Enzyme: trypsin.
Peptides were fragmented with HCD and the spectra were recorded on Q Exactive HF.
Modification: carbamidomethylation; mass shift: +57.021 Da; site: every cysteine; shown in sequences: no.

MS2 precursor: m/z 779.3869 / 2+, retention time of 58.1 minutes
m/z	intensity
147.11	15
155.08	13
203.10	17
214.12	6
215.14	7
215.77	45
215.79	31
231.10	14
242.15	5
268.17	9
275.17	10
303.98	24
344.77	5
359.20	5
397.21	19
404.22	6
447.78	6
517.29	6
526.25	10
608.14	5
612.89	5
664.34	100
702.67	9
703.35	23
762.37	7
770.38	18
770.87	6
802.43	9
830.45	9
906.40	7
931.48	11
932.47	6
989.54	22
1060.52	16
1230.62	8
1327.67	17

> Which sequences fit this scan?
TEPGLEEVGEIEQK
Confidence: near certain

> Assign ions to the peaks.
664.34	y12++
703.35	y6
397.21	int(EPGL)
770.38	p-H2O++
203.10	a2
1327.67	y12
1060.52	y9
147.11	y1
231.10	b2
155.08	int(PG)
931.48	y8
526.25	int(PGLEE)
275.17	y2
268.17	int(PGL)
802.43	y7
1230.62	y11
517.29	y4
404.22	y3
770.87	p-NH3++

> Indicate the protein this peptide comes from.
Prepronociceptin (PNOC, O62647), residues 111 to 124; the same sequence is also encoded elsewhere (other genes: 1).